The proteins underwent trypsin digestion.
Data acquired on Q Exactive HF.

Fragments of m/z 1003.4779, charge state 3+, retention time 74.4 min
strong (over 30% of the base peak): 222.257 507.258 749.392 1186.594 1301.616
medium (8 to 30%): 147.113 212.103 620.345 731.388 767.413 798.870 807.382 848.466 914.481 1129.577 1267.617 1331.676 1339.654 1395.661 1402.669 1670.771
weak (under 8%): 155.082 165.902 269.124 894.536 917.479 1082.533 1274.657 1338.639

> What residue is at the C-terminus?
The residue is lysine (K).

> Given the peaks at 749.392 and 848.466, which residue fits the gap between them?
Between the peaks lies a gap of 99.074, matching valine (V), for which the residue mass is 99.068.

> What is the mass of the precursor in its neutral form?
The calculation (m/z − 1.00728) × 3 returns 3007.412 Da.

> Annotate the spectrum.
147.113: y1 | 155.082: internal GP | 212.103: internal PN | 269.124: internal GPN | 507.258: y4 | 620.345: y5 | 731.388: b8-H2O | 749.392: b8 | 767.413: y6 | 798.870: y14-NH3++ | 807.382: y14++ | 848.466: b9 | 914.481: y7 | 917.479: b10-H2O | 1082.533: b11 | 1129.577: y9 | 1186.594: y10 | 1267.617: b13 | 1274.657: b14-CH4SO | 1301.616: y11 | 1331.676: b15-CH4SO | 1338.639: b14 | 1395.661: b15 | 1402.669: y12 | 1670.771: y15

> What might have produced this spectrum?
- LSHTGPGVVSM[+15.9949]ANAGPNTN[+0.9840]GSQFFIC[+57.0215]TVK	firm, 98%

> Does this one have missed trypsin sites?
No.

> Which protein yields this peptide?
Peptidyl-prolyl cis-trans isomerase (KK1_008268, A0A151U8E3), residues 30 to 58.